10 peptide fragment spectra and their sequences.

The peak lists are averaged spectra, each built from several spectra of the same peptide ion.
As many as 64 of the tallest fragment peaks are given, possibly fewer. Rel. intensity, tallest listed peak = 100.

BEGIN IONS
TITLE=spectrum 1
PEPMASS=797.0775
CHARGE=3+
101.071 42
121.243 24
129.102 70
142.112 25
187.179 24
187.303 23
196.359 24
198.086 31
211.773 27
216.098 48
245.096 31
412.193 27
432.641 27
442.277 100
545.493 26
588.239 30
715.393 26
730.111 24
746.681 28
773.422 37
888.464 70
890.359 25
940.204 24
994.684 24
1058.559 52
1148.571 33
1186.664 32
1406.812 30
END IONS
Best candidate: QSVDQPVQTGYKAVDSMIPIGR, 0.90
Calculated mass: 2388.2107 Da
Residues whose order the peaks leave open: Q1-S2, V3-Y11, A13-V14, S16-I18, P19-R22
Matched peaks: y4+ (442.277), y7+ (773.422), y8+ (888.464), y10+ (1058.559), y11+ (1186.664), b2+ (216.098), b2-H2O+ (198.086), a1+ (101.071)

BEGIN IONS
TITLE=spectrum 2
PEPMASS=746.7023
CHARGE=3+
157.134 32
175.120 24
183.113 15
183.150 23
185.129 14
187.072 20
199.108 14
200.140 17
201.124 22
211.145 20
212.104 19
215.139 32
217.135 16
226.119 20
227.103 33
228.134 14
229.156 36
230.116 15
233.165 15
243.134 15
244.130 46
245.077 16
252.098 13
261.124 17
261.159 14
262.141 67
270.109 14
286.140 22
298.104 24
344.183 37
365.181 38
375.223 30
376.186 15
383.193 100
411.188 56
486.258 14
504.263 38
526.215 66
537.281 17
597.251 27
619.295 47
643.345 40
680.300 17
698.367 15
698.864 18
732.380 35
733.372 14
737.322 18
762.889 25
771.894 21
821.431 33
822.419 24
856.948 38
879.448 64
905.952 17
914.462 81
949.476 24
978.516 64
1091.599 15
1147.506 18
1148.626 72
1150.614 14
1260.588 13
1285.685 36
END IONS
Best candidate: Q(-17.03)DAIDAVEQHGIVFIDEIDK, 0.99
Calculated mass: 2237.0852 Da
Residues whose order the peaks leave open: Q1-A3, E8-Q9, D19-K20
Matched peaks: y2+ (262.141), y3+ (375.223), y4+ (504.263), y5+ (619.295), y6+ (732.380), y7+ (879.448), y8+ (978.516), y9+ (1091.599), y10+ (1148.626), y11+ (1285.685), y11++ (643.345), y13++ (771.894), y14++ (821.431), y15++ (856.948), y16++ (914.462), b3+ (298.104), b4+ (411.188), b5+ (526.215), b6+ (597.251), b11+ (1147.506), b12+ (1260.588), y2-H2O+ (244.130), y4-H2O+ (486.258), y12-H2O++ (698.367), y12-NH3++ (698.864), y13-H2O++ (762.889), y16-NH3++ (905.952), a3+ (270.109), a4+ (383.193), internal-AI-CO (157.134), internal-AI (185.129), internal-DA (187.072), internal-EI-CO (215.139), internal-FI-CO (233.165), internal-EI (243.134), internal-DE (245.077), internal-FI (261.159), internal-DAV (286.140), internal-FID (376.186), y6+ 13C (733.372)

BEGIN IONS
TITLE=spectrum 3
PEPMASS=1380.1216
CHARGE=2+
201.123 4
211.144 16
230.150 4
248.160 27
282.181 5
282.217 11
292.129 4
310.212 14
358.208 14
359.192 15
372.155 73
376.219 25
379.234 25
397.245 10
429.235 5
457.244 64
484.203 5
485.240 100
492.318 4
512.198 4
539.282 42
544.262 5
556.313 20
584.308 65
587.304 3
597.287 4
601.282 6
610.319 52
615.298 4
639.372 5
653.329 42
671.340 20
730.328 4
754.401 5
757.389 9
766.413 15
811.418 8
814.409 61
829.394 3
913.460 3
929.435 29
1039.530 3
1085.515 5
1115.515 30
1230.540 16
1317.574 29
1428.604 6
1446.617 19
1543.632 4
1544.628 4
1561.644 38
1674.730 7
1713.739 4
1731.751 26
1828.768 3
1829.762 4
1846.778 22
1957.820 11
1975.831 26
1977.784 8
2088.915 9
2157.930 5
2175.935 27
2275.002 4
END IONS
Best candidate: Q(-17.03)YPIVSIEDGLDESDWDGFAYQTK, 0.99
Calculated mass: 2758.2286 Da
Residues whose order the peaks leave open: Q1-P3, T23-K24
Matched peaks: y2+ (248.160), y3+ (376.219), y4+ (539.282), y5+ (610.319), y6+ (757.389), y7+ (814.409), y8+ (929.435), y9+ (1115.515), y10+ (1230.540), y11+ (1317.574), y12+ (1446.617), y13+ (1561.644), y14+ (1674.730), y15+ (1731.751), y16+ (1846.778), y17+ (1975.831), y18+ (2088.915), y19+ (2175.935), y20+ (2275.002), b3+ (372.155), b4+ (485.240), b5+ (584.308), b6+ (671.340), b8+ (913.460), b10+ (1085.515), y2-H2O+ (230.150), y3-H2O+ (358.208), y3-NH3+ (359.192), y12-H2O+ (1428.604), y13-H2O+ (1543.632), y13-NH3+ (1544.628), y15-H2O+ (1713.739), y16-H2O+ (1828.768), y16-NH3+ (1829.762), y17-H2O+ (1957.820), y19-H2O+ (2157.930), b6-H2O+ (653.329), b7-H2O+ (766.413), a4+ (457.244), a5+ (556.313), internal-SI (201.123), internal-PI (211.144), internal-YQ (292.129), internal-PIV (310.212), internal-PIVS (397.245), internal-VSIE (429.235), internal-PIVSIE (639.372)

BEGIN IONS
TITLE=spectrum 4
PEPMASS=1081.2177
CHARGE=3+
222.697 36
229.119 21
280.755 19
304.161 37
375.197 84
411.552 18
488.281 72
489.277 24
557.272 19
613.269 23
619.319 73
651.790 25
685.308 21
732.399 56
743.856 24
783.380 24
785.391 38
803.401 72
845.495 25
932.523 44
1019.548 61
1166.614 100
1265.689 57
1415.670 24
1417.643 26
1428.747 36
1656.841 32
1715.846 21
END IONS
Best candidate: QAGIGFSAAPGC(+57.02)NAIAVVEYVFSSLLMLAER, 0.90
Calculated mass: 3240.6311 Da
Residues whose order the peaks leave open: Q1-A9, P10-I15, A16-V17, V18-E19, E30-R31
Matched peaks: y2+ (304.161), y3+ (375.197), y4+ (488.281), y5+ (619.319), y6+ (732.399), y7+ (845.495), y8+ (932.523), y9+ (1019.548), y10+ (1166.614), y11+ (1265.689), y12+ (1428.747), y14+ (1656.841), b9+ (803.401), b15+ (1415.670), b6-NH3+ (557.272), b9-H2O+ (785.391), internal-VE (229.119), internal-PGC(+57.02)NAI (613.269), y4+ 13C (489.277)

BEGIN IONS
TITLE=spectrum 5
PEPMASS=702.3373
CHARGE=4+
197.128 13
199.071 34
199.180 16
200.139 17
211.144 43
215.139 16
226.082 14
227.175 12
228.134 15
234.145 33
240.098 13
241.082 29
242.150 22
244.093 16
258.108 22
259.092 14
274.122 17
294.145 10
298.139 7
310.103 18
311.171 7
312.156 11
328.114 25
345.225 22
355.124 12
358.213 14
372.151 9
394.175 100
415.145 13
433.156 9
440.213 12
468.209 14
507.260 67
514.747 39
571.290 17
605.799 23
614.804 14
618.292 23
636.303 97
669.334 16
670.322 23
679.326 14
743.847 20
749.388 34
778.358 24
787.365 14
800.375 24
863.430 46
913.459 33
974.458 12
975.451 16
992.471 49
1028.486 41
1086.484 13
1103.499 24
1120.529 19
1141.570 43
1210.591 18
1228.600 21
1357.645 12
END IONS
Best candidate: PLFSSHMIDLSEESLQENIEIC(+57.02)SK, 0.99
Calculated mass: 2805.3201 Da
Residues whose order the peaks leave open: P1-L2, S4-H6, S23-K24
Matched peaks: y2+ (234.145), y3+ (394.175), y4+ (507.260), y5+ (636.303), y6+ (749.388), y7+ (863.430), y8+ (992.471), y9+ (1120.529), b2+ (211.144), b3+ (358.213), b6+ (669.334), b7+ (800.375), b8+ (913.459), b9+ (1028.486), b9++ (514.747), b10+ (1141.570), b10++ (571.290), b11+ (1228.600), b11++ (614.804), b12+ (1357.645), b12++ (679.326), b13++ (743.847), b14++ (787.365), y5-H2O+ (618.292), y8-H2O+ (974.458), y8-NH3+ (975.451), y9-NH3+ (1103.499), b11-H2O+ (1210.591), b11-H2O++ (605.799), b12-H2O++ (670.322), b14-H2O++ (778.358), internal-NI-CO (200.139), internal-EN-H2O (226.082), internal-NI (228.134), internal-QE-H2O (240.098), internal-EE-H2O (241.082), internal-LQ (242.150), internal-EN (244.093), internal-QE (258.108), internal-EE (259.092), internal-IC(+57.02) (274.122), internal-QEN (372.151), internal-SEES (433.156)

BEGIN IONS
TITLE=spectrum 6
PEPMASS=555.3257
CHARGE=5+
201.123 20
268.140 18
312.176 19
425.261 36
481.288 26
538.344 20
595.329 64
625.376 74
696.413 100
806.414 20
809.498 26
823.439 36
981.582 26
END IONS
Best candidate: QRPVNLDLQTIRFPITAIASILHR, 0.90
Calculated mass: 2771.5923 Da
Residues whose order the peaks leave open: Q1-V4, L6-D7, L8-I15, T16-A17, H23-R24
Matched peaks: y2+ (312.176), y3+ (425.261), y4+ (538.344), y5+ (625.376), y6+ (696.413), y7+ (809.498), y9+ (981.582), b4+ (481.288), b5+ (595.329), b7+ (823.439), b2-NH3+ (268.140), b7-NH3+ (806.414), internal-SI (201.123)

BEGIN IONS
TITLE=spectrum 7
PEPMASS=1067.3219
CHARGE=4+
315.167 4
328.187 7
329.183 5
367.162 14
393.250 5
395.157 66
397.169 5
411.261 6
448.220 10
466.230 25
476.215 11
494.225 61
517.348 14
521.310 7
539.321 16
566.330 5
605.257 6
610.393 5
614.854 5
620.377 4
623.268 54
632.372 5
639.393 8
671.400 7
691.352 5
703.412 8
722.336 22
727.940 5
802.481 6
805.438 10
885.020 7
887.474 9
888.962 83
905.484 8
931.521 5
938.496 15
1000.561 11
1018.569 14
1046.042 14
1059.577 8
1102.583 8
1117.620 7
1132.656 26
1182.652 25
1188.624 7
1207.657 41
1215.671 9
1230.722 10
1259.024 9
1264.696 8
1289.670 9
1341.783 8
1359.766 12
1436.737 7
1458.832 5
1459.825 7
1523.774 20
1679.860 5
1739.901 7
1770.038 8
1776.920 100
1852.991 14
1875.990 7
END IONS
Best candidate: Q(-17.03)PGEVEVPVIGGHSGVTILPLLSQVPGVSFTEQEVADLTKR, 0.99
Calculated mass: 4265.2584 Da
Residues whose order the peaks leave open: Q1-E4, P8-I18, P20-L21, S23-Q24, G27-V28, L38-R41
Matched peaks: y4+ (517.348), y5+ (632.372), y6+ (703.412), y7+ (802.481), y8+ (931.521), y9+ (1059.577), y10+ (1188.624), y11+ (1289.670), y12+ (1436.737), y13+ (1523.774), y15+ (1679.860), y16+ (1776.920), y16++ (888.962), y17+ (1875.990), y17++ (938.496), y19++ (1046.042), y20++ (1102.583), y22++ (1207.657), y22+++ (805.438), b4+ (395.157), b5+ (494.225), b6+ (623.268), b7+ (722.336), b18+ (1739.901), b19+ (1852.991), b5-H2O+ (476.215), b6-H2O+ (605.257), a4+ (367.162), a5+ (466.230), internal-SQV (315.167), internal-VEV (328.187), internal-LSQ (329.183), internal-PLLS (411.261), internal-PLLSQ (539.321)

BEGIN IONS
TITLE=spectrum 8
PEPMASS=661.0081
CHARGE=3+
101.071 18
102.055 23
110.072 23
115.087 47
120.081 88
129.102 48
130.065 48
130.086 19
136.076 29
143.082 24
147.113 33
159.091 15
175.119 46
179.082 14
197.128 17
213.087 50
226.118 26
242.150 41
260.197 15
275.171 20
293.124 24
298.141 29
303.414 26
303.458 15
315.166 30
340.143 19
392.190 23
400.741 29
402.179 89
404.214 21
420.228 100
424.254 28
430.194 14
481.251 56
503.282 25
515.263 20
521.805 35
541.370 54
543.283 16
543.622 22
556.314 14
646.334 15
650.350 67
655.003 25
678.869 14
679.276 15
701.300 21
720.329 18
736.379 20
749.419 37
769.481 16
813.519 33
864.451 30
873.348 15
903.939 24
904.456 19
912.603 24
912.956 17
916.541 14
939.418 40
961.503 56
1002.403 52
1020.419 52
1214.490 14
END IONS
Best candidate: Q(-17.03)LERDNAELENLIRER, 0.90
Calculated mass: 1980.0025 Da
Residues whose order the peaks leave open: Q1-E3, N6-E8, L9-E10, N11-E15
Matched peaks: y1+ (175.119), y6++ (400.741), y8++ (521.805), y11++ (678.869), y12++ (736.379), y13+++ (543.283), b8+ (939.418), a2+ (197.128), parent-H2O+++ (655.003), imm. E (102.055), y13+++ 13C (543.622)

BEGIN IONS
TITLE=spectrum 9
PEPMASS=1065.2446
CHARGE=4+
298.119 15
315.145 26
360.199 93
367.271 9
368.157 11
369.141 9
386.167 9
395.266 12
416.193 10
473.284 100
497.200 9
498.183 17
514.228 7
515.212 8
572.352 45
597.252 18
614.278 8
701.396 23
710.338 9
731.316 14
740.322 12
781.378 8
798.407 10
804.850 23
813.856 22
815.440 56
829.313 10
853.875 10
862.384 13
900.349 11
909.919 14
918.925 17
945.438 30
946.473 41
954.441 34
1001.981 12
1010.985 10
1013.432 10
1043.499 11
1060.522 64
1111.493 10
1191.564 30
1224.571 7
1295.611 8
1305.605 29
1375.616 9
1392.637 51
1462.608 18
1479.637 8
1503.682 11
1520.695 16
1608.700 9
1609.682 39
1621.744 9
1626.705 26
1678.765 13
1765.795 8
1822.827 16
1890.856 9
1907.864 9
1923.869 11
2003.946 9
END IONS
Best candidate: QAADEVLAGQHDDEFPLAIWQTGSGTQSNMNMNEVLANR, 0.99
Calculated mass: 4256.9491 Da
Residues whose order the peaks leave open: Q1-D4, L7-A8, G9-E14, W20-Q21, A37-R39
Matched peaks: y3+ (360.199), y4+ (473.284), y5+ (572.352), y6+ (701.396), y7+ (815.440), y8+ (946.473), y9+ (1060.522), y10+ (1191.564), y11+ (1305.605), y12+ (1392.637), y13+ (1520.695), y14+ (1621.744), y15+ (1678.765), y16+ (1765.795), y17+ (1822.827), y18+ (1923.869), b4+ (386.167), b5+ (515.212), b6+ (614.278), b8+ (798.407), b14+ (1479.637), b14++ (740.322), b15+ (1626.705), b15++ (813.856), b16++ (862.384), b17++ (918.925), b18+ (1907.864), b18++ (954.441), b19++ (1010.985), y9-NH3+ (1043.499), y12-NH3+ (1375.616), y13-NH3+ (1503.682), b4-H2O+ (368.157), b4-NH3+ (369.141), b5-H2O+ (497.200), b5-NH3+ (498.183), b6-NH3+ (597.252), b7-NH3+ (710.338), b8-NH3+ (781.378), b14-NH3+ (1462.608), b14-H2O++ (731.316), b15-H2O+ (1608.700), b15-NH3+ (1609.682), b15-H2O++ (804.850), b16-NH3++ (853.875), b17-H2O++ (909.919), b18-NH3+ (1890.856), b18-H2O++ (945.438), b19-NH3+ (2003.946), b19-H2O++ (1001.981), internal-WQ (315.145), internal-PLAI (395.266), internal-WQT (416.193)

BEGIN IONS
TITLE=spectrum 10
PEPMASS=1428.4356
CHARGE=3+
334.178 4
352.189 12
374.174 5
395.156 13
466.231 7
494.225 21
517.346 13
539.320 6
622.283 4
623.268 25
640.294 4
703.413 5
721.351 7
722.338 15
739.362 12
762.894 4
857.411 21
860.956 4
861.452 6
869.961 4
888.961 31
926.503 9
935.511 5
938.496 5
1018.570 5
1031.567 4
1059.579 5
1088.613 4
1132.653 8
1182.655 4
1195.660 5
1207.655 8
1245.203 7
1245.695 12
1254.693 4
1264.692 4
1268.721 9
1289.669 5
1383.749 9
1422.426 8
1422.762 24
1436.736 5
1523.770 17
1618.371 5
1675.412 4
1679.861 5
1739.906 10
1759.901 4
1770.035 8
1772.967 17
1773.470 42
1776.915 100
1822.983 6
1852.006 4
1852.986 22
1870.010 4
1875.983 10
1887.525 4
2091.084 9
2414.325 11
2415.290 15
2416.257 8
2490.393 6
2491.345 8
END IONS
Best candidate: QPGEVEVPVIGGHSGVTILPLLSQVPGVSFTEQEVADLTKR, 0.90
Calculated mass: 4282.2849 Da
Residues whose order the peaks leave open: Q1-E6, P8-I10, G11-L19, P20-L22, S23-Q24, G27-V28, T31-E32, Q33-V35, A36-D37, L38-R41
Matched peaks: y4+ (517.346), y6+ (703.413), y9+ (1059.579), y11+ (1289.669), y12+ (1436.736), y13+ (1523.770), y15+ (1679.861), y16+ (1776.915), y16++ (888.961), y17+ (1875.983), y17++ (938.496), y19+ (2091.084), y22++ (1207.655), y31++ (1618.371), y34++ (1772.967), b6+ (640.294), b7+ (739.362), b19+ (1870.010), y16-NH3+ (1759.901), b4-NH3+ (395.156), b5-NH3+ (494.225), b6-H2O+ (622.283), b6-NH3+ (623.268), b7-H2O+ (721.351), b16-H2O++ (762.894), b18-NH3+ (1739.906), b18-H2O++ (869.961), b19-H2O+ (1852.006), b19-NH3+ (1852.986), b19-H2O++ (926.503), b22-NH3++ (1088.613), b24-H2O++ (1195.660), b25-H2O++ (1245.203), b25-NH3++ (1245.695), parent-H2O+++ (1422.426), parent-NH3+++ (1422.762), internal-VSF (334.178), internal-PLLSQ (539.320), y34++ 13C (1773.470)

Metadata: The sample is from Escherichia coli. Frag. method: HCD.